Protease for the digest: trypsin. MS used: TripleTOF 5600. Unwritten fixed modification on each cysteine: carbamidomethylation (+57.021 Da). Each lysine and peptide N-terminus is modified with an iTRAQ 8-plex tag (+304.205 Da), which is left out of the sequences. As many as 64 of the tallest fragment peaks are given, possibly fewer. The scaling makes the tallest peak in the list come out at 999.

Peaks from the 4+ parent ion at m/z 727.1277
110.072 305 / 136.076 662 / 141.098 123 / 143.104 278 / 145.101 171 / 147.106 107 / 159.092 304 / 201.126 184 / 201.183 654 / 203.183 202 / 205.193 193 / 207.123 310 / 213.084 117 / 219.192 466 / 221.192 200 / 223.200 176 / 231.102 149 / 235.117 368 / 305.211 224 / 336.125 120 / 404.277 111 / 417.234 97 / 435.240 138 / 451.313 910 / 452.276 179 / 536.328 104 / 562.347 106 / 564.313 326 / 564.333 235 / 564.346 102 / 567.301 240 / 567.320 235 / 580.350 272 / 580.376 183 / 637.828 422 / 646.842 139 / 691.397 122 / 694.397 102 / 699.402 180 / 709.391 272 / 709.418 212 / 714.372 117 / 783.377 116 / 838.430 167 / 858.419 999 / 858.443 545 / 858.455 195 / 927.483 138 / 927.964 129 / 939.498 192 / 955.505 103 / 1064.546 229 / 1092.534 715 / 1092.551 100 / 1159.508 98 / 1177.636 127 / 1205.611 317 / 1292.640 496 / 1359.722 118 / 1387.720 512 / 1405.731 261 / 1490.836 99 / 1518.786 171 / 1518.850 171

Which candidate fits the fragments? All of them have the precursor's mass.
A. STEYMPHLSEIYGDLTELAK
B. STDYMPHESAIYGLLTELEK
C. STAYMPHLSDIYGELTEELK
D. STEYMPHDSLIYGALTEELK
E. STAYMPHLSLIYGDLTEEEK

Choice E (STAYMPHLSLIYGDLTEEEK).

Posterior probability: 99%
Assigned peaks: {"451.31": "y1", "580.35": "y2", "709.39": "y3", "838.43": "y4", "939.50": "y5", "564.33": "b3", "858.44": "b5", "1092.55": "b7", "1205.61": "b8", "1292.64": "b9", "646.84": "b9++", "1405.73": "b10", "1518.85": "b11", "927.48": "b14++", "562.35": "y2-H2O", "691.40": "y3-H2O", "637.83": "b9-H2O++", "1387.72": "b10-H2O", "536.33": "a3", "1064.55": "a7", "1177.64": "a8", "1490.84": "a11", "207.12": "internal-PH-CO", "235.12": "internal-PH", "110.07": "imm H", "136.08": "imm Y", "305.21": "whole tag"}